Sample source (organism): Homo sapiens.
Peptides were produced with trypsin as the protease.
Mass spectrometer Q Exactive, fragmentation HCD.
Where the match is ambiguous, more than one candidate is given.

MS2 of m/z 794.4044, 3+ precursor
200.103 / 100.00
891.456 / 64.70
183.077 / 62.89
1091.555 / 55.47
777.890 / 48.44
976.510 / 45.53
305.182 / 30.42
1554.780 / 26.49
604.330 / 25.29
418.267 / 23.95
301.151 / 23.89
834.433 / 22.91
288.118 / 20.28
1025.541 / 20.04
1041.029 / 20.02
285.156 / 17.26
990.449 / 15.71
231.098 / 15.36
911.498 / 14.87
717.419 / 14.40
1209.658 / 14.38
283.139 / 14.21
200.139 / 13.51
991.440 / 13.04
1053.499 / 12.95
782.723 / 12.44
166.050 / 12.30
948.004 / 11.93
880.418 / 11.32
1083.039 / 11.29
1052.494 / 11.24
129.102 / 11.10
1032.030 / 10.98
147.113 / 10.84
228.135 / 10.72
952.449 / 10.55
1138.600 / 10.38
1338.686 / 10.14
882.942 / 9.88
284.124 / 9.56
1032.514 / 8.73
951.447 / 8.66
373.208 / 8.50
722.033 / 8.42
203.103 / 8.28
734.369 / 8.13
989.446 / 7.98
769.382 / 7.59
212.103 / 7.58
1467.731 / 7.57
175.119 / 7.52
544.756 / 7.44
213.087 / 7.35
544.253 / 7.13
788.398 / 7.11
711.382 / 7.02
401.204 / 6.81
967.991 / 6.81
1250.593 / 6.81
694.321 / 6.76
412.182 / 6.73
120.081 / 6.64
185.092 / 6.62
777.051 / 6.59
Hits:
#1 AQTEGINISEEALNH(cam)LGEIGTK (prob. 90%)
Formula: C100H165N29O38
Mass error: +1.8 ppm
Intensity explained: 80%
Taxon: Homo sapiens
Order taken from the database: A1-Q2, A12-L13, G17-E18, G20-T21
What each peak is: y1 +K at 147.113; y3 +GT at 305.182; y4 +I at 418.267; y6 +GE at 604.330; y7 +L at 717.419; y8 +H(cam) at 911.498; y9 +N at 1025.541; y11 +AL at 1209.658; y12 +E at 1338.686; y13 +E at 1467.731; y13^2+ at 734.369; y14 +S at 1554.780; y14^2+ at 777.890; y15^2+ +I at 834.433; y16^2+ +N at 891.456; y17^2+ +I at 948.004; y18^2+ +G at 976.510; y19^2+ +E at 1041.029; y20^2+ +T at 1091.555; b2 +AQ at 200.103; b3 +T at 301.151; y1-H2O at 129.102; y14-NH3^2+ at 769.382; y16-NH3^2+ at 882.942; y18-NH3^2+ at 967.991; y19-H2O^2+ at 1032.030; y19-NH3^2+ at 1032.514; y20-NH3^2+ at 1083.039; b2-NH3 at 183.077; b3-H2O at 283.139; b3-NH3 at 284.124; b4-H2O at 412.182; p-H2O^3+ at 788.398; int. IN-CO at 200.139; int. TE-CO at 203.103; int. TE-H2O at 213.087; int. IN at 228.135; int. TE at 231.098; int. GIN at 285.156; int. TEG at 288.118; int. TEGI at 401.204